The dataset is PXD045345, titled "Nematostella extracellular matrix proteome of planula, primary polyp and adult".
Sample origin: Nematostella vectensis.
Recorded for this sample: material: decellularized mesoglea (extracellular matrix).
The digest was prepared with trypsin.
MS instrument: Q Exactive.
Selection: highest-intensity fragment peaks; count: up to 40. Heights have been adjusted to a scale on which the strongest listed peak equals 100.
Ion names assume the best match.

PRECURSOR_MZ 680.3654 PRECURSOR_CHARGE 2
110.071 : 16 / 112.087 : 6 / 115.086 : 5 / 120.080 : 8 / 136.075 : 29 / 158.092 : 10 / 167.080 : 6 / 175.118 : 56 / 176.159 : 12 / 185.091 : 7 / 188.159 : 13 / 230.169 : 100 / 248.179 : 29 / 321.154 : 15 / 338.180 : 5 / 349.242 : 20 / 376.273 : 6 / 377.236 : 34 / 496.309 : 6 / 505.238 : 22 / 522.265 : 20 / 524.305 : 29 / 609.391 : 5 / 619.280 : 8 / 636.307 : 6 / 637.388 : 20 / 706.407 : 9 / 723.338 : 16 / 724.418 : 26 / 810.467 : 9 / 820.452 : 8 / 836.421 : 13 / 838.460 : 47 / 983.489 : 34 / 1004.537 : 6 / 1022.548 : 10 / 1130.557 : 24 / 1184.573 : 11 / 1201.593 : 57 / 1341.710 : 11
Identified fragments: y1 +R = 175.12, y2 +Y = 338.18, y4 +PS = 522.27, y5 +N = 636.31, y6 +S = 723.34, y7 +L = 836.42, y8 +F = 983.49, b1 +[+229.1629]-F = 377.24, b2 +F = 524.31, b3 +L = 637.39, b4 +S = 724.42, b5 +N = 838.46, b7 +PS = 1022.55, y1-NH3 = 158.09, y2-NH3 = 321.15, y4-NH3 = 505.24, y5-NH3 = 619.28, b4-H2O = 706.41, b5-H2O = 820.45, b7-H2O = 1004.54, a1 = 349.24, a2 = 496.31, a3 = 609.39, a5 = 810.47, PS-H2O internal = 167.08, PS internal = 185.09, immonium R-NH3 = 112.09, immonium F = 120.08, immonium Y = 136.08, tag ion = 230.17
Candidate: [+229.1629]-FFLSNPSYR
ID confidence: 99%
Lower-ranked matches: -
Modifications: a TMT 6/10/11-plex tag on the N-terminus; Theoretical neutral mass: 1358.7186 Da; Share of listed intensity explained: 76%; Cleavages seen: 7 of 8; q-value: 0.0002; Protein match: dynamin GTPase (NEMVEDRAFT_v1g174867, A7SVT4); Location: 258-266; Measured neutral mass: 1358.716 Da